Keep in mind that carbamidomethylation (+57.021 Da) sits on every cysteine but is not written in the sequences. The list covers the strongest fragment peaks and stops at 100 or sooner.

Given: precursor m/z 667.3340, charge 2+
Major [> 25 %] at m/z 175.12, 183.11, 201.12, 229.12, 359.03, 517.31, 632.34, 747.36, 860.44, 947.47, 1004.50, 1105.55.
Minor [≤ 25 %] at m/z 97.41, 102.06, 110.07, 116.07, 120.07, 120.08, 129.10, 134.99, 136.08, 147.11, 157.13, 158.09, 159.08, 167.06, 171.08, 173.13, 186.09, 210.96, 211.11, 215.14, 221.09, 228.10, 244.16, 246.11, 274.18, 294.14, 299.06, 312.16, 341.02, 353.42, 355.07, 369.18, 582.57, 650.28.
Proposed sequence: EVTGSLDDTQLR 99%
PTMs: none; Precursor error: +1.0 ppm; Explained intensity: 63%; Backbone bonds with an ion: 8 of 11; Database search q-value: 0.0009; Residues the ladder does not order: E1-V2, T9-L11
Explained peaks: 201.12 is a2, 747.36 is y6, 175.12 is y1, 1105.55 is y10, 517.31 is y4, 1004.50 is y9, 860.44 is y7, 632.34 is y5, 947.47 is y8, 229.12 is b2, 312.16 is b3-H2O, 158.09 is y1-NH3, 211.11 is b2-H2O, 159.08 is internal-TG, 228.10 is internal-TGS-H2O, 246.11 is internal-TGS, 369.18 is b4-H2O, 102.06 is a1

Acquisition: The protease here was trypsin. Instrument and fragmentation method: Q Exactive, HCD.